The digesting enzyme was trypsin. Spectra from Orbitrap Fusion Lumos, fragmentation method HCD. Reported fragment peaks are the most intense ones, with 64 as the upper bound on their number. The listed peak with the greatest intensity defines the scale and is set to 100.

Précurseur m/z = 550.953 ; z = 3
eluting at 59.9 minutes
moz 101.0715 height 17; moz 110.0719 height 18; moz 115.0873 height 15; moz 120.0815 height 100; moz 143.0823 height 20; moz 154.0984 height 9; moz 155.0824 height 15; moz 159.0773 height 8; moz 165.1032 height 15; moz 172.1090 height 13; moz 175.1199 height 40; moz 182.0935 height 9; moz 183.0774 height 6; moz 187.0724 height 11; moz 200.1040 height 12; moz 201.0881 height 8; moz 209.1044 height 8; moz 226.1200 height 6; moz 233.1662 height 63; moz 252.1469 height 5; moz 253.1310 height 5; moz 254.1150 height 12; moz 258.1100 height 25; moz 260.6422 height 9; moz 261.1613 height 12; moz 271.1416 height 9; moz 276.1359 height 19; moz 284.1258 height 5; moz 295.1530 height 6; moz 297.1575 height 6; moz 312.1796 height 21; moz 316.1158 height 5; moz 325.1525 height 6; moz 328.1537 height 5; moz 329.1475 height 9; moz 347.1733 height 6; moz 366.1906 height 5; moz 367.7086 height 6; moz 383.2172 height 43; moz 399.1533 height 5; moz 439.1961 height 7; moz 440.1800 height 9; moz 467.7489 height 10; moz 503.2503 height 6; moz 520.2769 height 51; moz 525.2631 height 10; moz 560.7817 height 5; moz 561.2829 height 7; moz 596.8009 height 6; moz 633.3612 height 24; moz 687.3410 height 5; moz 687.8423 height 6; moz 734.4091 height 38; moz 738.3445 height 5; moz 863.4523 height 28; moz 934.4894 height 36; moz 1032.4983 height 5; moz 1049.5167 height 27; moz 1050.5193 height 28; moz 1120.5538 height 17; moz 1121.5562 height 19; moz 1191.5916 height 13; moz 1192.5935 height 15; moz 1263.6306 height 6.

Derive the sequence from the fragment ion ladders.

The precursor's neutral mass is 1649.837 Da, given m/z 550.953 and charge 3+.

Start at 19.018 (water plus a proton) and follow the y series from the C-terminus:
y1 175.1199: +156.1021 = R
y2 312.1796: +137.0597 = H
y3 383.2172: +71.0376 = A
y4 520.2769: +137.0597 = H
y5 633.3612: +113.0843 = L/I
y6 734.4091: +101.0479 = T
y7 863.4523: +129.0432 = E
y8 934.4894: +71.0371 = A
y9 1049.5167: +115.0273 = D
y10 1120.5538: +71.0371 = A
y11 1191.5916: +71.0378 = A
Gap from the last y ion to MH+: 459.25 = an unread stretch

Putting the steps together: [459.25 Da]AADAETLHAHR. This is not a full sequence. Any L could be I.

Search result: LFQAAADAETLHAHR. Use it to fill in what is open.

LFQA accounts for the 459.25 gap (calc. 459.248).
Whole peptide: calculated 1649.827 Da, measured 1649.837.

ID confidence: almost certain, 99%
Annotation: imm. Q 101.07, imm. H 110.07, AA-CO internal 115.09, imm. F 120.08, AA internal 143.08, AD-CO internal 159.08, QA-CO internal 172.11, y1 175.12, AE-H2O internal 183.08, AD internal 187.07, QA internal 200.10, AE internal 201.09, HA internal 209.10, a2 233.17, AAD internal 258.11, y4(2+) 260.64, b2 261.16, QAA internal 271.14, FQ internal 276.14, y2-NH3 295.15, y2 312.18, DAE internal 316.12, AAAD internal 329.15, FQA internal 347.17, y3-NH3 366.19, y6(2+) 367.71, y3 383.22, y8(2+) 467.75, y4-NH3 503.25, y4 520.28, y9(2+) 525.26, y10(2+) 560.78, y10(2+)+i 561.28, y5 633.36, y13-NH3(2+) 687.34, y13-NH3(2+)+i 687.84, y6 734.41, y7 863.45, y8 934.49, y9-NH3 1032.50, y9 1049.52, y9+i 1050.52, y10 1120.55, y10+i 1121.56, y11 1191.59, y11+i 1192.59